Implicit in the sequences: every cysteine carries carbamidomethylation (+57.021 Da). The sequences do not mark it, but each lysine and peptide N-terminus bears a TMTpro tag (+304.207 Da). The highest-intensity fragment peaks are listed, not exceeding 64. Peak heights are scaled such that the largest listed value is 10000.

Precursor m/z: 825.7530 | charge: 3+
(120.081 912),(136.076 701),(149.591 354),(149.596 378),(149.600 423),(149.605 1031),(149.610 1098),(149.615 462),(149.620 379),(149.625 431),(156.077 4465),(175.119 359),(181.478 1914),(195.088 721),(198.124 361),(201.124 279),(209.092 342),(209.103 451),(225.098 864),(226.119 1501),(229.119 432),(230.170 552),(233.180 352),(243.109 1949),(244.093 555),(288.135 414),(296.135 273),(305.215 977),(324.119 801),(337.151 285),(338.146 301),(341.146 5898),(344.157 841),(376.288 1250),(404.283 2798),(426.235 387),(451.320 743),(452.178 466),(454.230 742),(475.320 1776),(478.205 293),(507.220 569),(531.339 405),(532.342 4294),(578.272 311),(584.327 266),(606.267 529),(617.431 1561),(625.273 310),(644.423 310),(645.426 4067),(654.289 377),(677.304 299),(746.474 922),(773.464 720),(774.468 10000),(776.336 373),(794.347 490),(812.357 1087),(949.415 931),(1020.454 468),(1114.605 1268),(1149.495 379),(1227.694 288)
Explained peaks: y1 (156.077), y2 (243.109), y3 (344.157), y4 (507.220), y5 (654.289), y7 (812.357), y8 (949.415), y9 (1020.454), y10 (1149.495), b1 (404.283), b2 (475.320), b3 (532.342), b4 (645.426), b5 (774.468), b8 (1114.605), b9 (1227.694), y2-H2O (225.098), y7-H2O (794.347), a1 (376.288), a4 (617.431), a5 (746.474), internal-HG (195.088), internal-PQ-CO (198.124), internal-DL-CO (201.124), internal-AH (209.103), internal-PQ (226.119), internal-DL (229.119), internal-QD (244.093), internal-HGT (296.135), internal-EAH (338.146), internal-PQD (341.146), internal-PQDL (454.230), imm(F) (120.081), imm(Y) (136.076), tag ion (305.215)
Matches: {"VAGLEPQDLVEAHGTFYTSH": "99%"}
Molecular formula: C105[13C]7H168N26[15N]2O35
Calculated monoisotopic mass: 2474.2402 Da
Error: -1.2 ppm
Matched intensity: 79%
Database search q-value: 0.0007
Protein: NAD-dependent protein deacetylase sirtuin-2 (Sirt2, Q8VDQ8)
Residues: 175-194

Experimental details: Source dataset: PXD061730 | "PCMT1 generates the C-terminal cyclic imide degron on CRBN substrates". Organisms in this study: Homo sapiens and Mus musculus. Conditions of this sample: run type: fraction series; material: hippocampus; tmt channels: wild type and Crbn knockout mice (4 each); fraction: 7. For digestion, trypsin was used. Spectra from Orbitrap Eclipse, fragmentation method HCD.